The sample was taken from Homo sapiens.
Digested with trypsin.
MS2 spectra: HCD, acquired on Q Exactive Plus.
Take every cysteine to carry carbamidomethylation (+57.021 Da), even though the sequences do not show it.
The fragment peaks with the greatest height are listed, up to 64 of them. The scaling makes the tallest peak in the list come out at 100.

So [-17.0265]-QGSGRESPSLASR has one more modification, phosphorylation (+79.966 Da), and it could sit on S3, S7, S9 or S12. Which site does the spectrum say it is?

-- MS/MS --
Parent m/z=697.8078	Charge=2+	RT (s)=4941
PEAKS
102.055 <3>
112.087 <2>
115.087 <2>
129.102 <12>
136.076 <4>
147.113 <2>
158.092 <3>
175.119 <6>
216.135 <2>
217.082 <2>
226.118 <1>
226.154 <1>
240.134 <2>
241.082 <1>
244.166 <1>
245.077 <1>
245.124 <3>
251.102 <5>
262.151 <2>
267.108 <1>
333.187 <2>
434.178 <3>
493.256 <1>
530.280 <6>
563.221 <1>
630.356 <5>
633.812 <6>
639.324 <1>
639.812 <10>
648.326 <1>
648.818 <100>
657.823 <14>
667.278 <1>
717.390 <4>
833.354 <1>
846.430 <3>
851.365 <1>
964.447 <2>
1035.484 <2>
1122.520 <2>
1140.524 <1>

The modification resides on S3; written in full, [-17.0265]-QGS[+79.9663]GRESPSLASR. The ions y10++ at 530.280, y7 at 717.390 and y8 at 846.430 fit S3 and not S7. Supporting ion data: y10++ at 530.280, y6 at 630.356 and y7 at 717.390. Fit: S3, not S9. Supporting ion data: y10++ at 530.280, y6 at 630.356 and y7 at 717.390. Fit: S3, not S12.

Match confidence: confident
Matched peaks:
648.82	precursor-H3PO4++
530.28	y10++
175.12	y1
630.36	y6
717.39	y7
846.43	y8
102.06	immonium E
158.09	y1-NH3
245.12	y2-NH3
333.19	y3
217.08	int. ES
262.15	y2
112.09	immonium R-NH3
1035.48	b11-H3PO4
964.45	b10-H3PO4
1122.52	b12-H3PO4
851.37	b9-H3PO4
667.28	b7-H3PO4
493.26	y9-NH3++